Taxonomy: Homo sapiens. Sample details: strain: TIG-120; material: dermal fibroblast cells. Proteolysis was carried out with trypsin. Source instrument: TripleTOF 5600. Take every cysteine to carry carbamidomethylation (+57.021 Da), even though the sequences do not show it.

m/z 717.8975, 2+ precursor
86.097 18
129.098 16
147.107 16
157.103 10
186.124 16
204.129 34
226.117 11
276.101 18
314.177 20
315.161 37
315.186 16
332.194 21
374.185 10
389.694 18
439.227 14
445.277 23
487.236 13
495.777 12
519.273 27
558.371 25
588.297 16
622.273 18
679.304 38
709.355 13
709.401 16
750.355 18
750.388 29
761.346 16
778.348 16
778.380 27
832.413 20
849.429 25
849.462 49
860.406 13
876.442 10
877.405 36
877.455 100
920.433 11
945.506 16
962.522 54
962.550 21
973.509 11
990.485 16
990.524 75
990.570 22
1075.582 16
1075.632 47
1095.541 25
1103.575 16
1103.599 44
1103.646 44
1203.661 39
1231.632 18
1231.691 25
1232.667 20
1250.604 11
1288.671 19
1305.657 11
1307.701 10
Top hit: RAYQCVVLLQGK (0.99)
PTMs: only the fixed ones
Precursor error: -0.6 ppm
Explained intensity: 44%
Backbone bonds with an ion: 8 of 11
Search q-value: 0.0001
Protein's organism: Homo sapiens
Precursor neutral mass: 1433.780 Da
Interpreted peaks: 86.097 -> imm(L/I); 186.124 -> y2-H2O; 315.161 -> y3-NH3; 332.194 -> y3; 374.185 -> b3-NH3; 389.694 -> b6++; 439.227 -> b7++; 445.277 -> y4; 487.236 -> internal-QCVV; 495.777 -> b8++; 519.273 -> b4; 558.371 -> y5; 679.304 -> b5; 709.401 -> parent-NH3++; 761.346 -> b6-NH3; 778.380 -> b6; 860.406 -> b7-NH3; 877.455 -> b7; 973.509 -> b8-NH3; 990.524 -> b8; 1103.599 -> b9; 1231.691 -> b10; 1288.671 -> b11